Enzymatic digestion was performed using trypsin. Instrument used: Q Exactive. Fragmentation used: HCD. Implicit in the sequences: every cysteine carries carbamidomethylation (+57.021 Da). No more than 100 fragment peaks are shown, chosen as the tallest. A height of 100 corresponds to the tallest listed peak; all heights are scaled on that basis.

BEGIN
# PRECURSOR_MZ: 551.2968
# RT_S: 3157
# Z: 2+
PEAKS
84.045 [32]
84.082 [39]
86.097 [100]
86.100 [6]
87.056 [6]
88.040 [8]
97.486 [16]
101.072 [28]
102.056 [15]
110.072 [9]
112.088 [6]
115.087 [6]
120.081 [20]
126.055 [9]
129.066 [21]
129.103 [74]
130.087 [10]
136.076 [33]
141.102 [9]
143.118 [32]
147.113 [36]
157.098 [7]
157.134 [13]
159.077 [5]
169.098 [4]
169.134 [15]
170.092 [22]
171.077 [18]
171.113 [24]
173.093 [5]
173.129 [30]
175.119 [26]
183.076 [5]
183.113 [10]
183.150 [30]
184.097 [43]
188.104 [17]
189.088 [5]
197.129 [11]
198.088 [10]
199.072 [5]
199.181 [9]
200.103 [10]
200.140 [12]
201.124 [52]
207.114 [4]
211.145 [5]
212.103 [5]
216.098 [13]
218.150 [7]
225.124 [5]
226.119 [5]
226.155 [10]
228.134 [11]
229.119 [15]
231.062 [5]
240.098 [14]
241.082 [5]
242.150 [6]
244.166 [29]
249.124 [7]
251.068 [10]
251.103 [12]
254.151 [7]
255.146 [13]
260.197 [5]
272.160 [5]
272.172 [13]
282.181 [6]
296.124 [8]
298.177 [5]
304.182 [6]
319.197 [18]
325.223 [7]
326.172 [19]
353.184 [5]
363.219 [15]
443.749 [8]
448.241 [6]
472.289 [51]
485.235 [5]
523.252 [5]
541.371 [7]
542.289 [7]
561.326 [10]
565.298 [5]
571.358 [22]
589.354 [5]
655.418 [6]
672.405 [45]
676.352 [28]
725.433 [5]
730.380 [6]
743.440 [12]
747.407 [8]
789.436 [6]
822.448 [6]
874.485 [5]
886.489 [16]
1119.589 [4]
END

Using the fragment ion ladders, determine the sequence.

The precursor, m/z 551.2968 with charge state 2+, has neutral mass 1100.579 Da.

Here is the y series, read from the C-terminus and starting from water plus a proton (19.018):
y1 147.113: +128.095 = K
y2 218.150: +71.037 = A
y3 319.197: +101.047 = T
y4 448.241: +129.044 = E
y5 561.326: +113.085 = L/I
y6 676.352: +115.026 = D
y7 789.436: +113.084 = L/I
y8 886.489: +97.053 = P
Intact peptide (MH+) less the final y ion: 215.10 = a gap, perhaps N + T, or Q + S

Partial sequence: [gap 215.10]PLDLETAK. Each L may be isoleucine.

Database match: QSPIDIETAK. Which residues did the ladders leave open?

215.10 = QS (calculated 215.091)
Its calculated mass is 1100.571 Da, and the precursor gives 1100.579.

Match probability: 99%
What each peak is:
86.097 L/I immonium
129.103 y1-H2O
201.124 y2-NH3
84.082 K-NH3 immonium
147.113 y1
84.045 E-H2O immonium
676.352 y6
101.072 a1
326.172 int. PID
319.197 y3
188.104 a2
886.489 y8
102.056 E immonium
216.098 b2
200.140 y2-H2O
561.326 y5
130.087 y1-NH3
198.088 b2-H2O
88.040 D immonium
296.124 b3-NH3
443.749 y8++
542.289 precursor-H2O++
218.150 y2
448.241 y4
789.436 y7
199.072 b2-NH3
523.252 b5-H2O
272.160 y5-H2O++
298.177 int. SPI